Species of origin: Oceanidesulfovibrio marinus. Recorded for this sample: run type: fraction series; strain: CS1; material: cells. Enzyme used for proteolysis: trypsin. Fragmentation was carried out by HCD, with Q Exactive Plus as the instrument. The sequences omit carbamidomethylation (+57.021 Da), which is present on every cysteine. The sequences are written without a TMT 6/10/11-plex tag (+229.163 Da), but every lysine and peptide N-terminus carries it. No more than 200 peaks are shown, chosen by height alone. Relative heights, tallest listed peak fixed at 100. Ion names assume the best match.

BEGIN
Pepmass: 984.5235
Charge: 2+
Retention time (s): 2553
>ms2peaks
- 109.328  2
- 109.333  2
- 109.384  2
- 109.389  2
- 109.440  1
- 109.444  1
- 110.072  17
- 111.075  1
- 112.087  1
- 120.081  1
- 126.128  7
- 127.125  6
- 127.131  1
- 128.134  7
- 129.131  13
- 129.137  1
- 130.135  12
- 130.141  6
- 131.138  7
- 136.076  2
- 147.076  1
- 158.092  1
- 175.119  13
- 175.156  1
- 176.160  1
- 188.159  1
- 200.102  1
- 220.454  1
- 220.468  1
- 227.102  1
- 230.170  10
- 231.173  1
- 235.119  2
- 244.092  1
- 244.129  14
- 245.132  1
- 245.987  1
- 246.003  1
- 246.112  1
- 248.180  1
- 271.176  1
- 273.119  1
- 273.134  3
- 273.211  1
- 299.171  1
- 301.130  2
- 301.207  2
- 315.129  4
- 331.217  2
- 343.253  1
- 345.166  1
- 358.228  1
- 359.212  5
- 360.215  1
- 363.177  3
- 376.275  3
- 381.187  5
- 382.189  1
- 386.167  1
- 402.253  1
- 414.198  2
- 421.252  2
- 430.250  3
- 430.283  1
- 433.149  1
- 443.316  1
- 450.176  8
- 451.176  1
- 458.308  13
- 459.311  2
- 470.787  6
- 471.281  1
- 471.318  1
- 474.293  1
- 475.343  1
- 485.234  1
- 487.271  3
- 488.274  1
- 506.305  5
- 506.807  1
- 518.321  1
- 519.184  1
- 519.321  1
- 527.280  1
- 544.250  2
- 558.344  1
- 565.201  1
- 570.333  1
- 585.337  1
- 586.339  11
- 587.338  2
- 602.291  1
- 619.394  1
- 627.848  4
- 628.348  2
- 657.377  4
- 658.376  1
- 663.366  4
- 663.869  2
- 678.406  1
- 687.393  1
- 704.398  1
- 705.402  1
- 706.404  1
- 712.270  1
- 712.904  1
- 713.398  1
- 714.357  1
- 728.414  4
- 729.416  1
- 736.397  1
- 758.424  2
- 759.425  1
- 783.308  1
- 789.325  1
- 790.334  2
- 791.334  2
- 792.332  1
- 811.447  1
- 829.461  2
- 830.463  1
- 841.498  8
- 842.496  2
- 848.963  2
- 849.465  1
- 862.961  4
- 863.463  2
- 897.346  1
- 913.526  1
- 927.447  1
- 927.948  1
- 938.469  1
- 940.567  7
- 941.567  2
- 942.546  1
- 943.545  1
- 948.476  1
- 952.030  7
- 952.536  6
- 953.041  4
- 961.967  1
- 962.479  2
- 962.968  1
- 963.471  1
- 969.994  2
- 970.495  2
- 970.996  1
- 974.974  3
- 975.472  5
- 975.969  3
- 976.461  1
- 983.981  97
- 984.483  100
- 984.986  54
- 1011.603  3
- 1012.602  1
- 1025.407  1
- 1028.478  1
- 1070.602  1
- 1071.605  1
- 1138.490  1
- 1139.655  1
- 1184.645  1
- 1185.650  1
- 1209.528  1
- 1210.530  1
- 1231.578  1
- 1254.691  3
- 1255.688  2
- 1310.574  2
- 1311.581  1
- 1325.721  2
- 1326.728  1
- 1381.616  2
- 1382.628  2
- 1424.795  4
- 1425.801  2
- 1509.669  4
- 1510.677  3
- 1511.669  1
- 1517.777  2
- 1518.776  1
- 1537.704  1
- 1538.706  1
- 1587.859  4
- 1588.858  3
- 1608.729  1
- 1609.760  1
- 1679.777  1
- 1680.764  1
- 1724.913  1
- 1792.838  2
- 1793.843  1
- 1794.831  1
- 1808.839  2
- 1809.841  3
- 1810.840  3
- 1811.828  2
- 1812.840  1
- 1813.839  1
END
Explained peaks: 147.076 y1+ +Q | 244.129 y2+ +P | 381.187 y3+ +H | 544.250 y4+ +Y | 714.357 y6+ +AV | 1028.478 y9+ +AQD | 301.207 b1+ +A | 358.228 b2+ +G | 586.339 b4+ +ID | 657.377 b5+ +A | 728.414 b6+ +A | 841.498 b7+ +I | 940.567 b8+ +V | 1011.603 b9+ +A | 1139.655 b10+ +Q | 1254.691 b11+ +D | 1325.721 b12+ +A | 1424.795 b13+ +V | 1587.859 b14+ +Y | 1724.913 b15+ +H | 862.961 b15++ | 227.102 y2-NH3+ | 363.177 y3-H2O+ | 273.211 a1+ | 443.316 a3+ | 558.344 a4+ | 299.171 int VAQ | 315.129 int AQD | 386.167 int AQDA | 414.198 int VAQD | 110.072 Imm-H | 136.076 Imm-Y | 230.170 tag ion | 126.128 reporter | 127.125 reporter | 127.131 reporter | 128.134 reporter | 129.131 reporter | 129.137 reporter | 130.135 reporter | 130.141 reporter | 131.138 reporter | 111.075 Imm-H isotope | 231.173 tag ion isotope | 245.132 y2+ isotope | 382.189 y3+ isotope | 587.338 b4+ isotope | 658.376 b5+ isotope | 729.416 b6+ isotope | 842.496 b7+ isotope | 863.463 b15++ isotope | 941.567 b8+ isotope | 1012.602 b9+ isotope | 1255.688 b11+ isotope | 1326.728 b12+ isotope | 1425.801 b13+ isotope | 1588.858 b14+ isotope
Proposed sequence: AGIDAAIVAQDAVYHPQ, probability 0.99
Modifications: only the fixed ones | Elemental formula: C85[13C]4H139N22[15N]O27 | Calculated mass: 1967.0315 Da | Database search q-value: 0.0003 | Source protein: Branched-chain amino acid ABC transporter substrate-binding protein (DQK91_04950, A0A6P1ZNW6) | Organism: Oceanidesulfovibrio marinus | Termini: one end was not made by the enzyme | Stretches of unproven order: I3-D4